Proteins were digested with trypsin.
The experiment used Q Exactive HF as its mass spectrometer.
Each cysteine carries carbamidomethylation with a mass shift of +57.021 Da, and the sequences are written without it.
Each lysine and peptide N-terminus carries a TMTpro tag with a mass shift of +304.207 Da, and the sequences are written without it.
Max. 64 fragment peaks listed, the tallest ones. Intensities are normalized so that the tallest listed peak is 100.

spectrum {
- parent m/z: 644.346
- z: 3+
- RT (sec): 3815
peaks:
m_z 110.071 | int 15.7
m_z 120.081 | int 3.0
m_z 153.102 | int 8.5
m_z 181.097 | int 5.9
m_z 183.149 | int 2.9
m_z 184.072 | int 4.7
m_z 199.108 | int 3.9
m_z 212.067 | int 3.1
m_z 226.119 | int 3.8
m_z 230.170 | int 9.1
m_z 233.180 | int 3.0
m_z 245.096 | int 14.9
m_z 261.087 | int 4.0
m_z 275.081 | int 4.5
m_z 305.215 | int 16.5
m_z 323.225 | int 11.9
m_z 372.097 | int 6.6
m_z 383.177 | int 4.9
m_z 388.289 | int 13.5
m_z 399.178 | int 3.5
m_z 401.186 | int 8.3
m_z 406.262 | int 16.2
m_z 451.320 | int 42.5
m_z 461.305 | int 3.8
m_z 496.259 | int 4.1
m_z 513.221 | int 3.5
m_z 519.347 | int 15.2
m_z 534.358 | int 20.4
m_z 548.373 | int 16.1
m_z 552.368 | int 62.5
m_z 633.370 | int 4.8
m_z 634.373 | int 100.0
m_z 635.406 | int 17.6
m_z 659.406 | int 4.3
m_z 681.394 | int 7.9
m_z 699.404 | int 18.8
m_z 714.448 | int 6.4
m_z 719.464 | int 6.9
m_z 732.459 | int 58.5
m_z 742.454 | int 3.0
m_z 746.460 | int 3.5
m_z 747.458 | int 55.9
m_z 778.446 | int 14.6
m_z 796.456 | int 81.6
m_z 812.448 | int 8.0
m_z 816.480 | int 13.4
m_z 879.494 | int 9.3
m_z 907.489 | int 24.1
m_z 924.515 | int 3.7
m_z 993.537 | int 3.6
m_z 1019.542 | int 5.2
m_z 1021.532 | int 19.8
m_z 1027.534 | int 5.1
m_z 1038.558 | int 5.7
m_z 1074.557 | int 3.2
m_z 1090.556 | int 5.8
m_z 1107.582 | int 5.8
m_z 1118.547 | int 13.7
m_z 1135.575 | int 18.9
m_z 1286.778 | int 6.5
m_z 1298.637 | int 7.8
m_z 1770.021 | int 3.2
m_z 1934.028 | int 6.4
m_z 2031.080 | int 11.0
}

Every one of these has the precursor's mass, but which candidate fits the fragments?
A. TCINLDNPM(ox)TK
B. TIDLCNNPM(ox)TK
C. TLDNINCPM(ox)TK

TIDLCNNPM(ox)TK, labeled B. Series b and y, matched ions: 7 for A, 11 for B and 8 for C.

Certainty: 99%
Annotation: 451.320 (y1) | 552.368 (y2) | 699.404 (y3) | 796.456 (y4) | 406.262 (b1) | 519.347 (b2) | 634.373 (b3) | 747.458 (b4) | 907.489 (b5) | 1021.532 (b6) | 1135.575 (b7) | 534.358 (y2-H2O) | 635.406 (y3-CH4SO) | 681.394 (y3-H2O) | 732.459 (y4-CH4SO) | 778.446 (y4-H2O) | 1118.547 (b7-NH3) | 719.464 (a4) | 879.494 (a5) | 993.537 (a6) | 1107.582 (a7) | 245.096 (internal PM(ox)) | 275.081 (internal CN) | 305.215 (whole tag)